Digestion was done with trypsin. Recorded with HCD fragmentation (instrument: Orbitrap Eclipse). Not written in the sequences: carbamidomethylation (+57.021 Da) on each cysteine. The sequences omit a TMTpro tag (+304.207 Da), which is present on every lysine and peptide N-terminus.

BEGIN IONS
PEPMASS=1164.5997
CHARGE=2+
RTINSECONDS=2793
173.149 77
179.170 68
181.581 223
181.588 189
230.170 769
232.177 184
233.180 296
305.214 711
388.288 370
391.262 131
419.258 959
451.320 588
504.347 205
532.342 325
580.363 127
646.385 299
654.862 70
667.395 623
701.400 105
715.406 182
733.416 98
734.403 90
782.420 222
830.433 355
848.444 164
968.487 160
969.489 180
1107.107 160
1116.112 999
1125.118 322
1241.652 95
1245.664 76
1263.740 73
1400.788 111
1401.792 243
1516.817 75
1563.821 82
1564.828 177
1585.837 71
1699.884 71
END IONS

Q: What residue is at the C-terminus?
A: Lysine, i.e. K.

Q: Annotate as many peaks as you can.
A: cleaved tag (305.214), a1 (391.262), b1 (419.258), y1 (451.320), a2 (504.347), b2 (532.342), y2 (580.363), b3 (646.385), y3 (667.395), b4-98 (715.406), DKGE internal (734.403), y4 (782.420), b5-98 (830.433), y6 (968.487), y6+i (969.489), y7 (1400.788), b9-98 (1563.821)

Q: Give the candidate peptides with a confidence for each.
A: NINS(ph)DKGEDSEK
Confidence: 99%

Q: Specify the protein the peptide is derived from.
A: HECT-type E3 ubiquitin transferase (PF3D7_0704600, C0H4K6), residues 3332 to 3343.

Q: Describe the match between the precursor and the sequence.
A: Theoretical m/z = 1164.5987, thus error = +0.9 ppm.

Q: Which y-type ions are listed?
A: y1, y2, y3, y4, y6 and y7.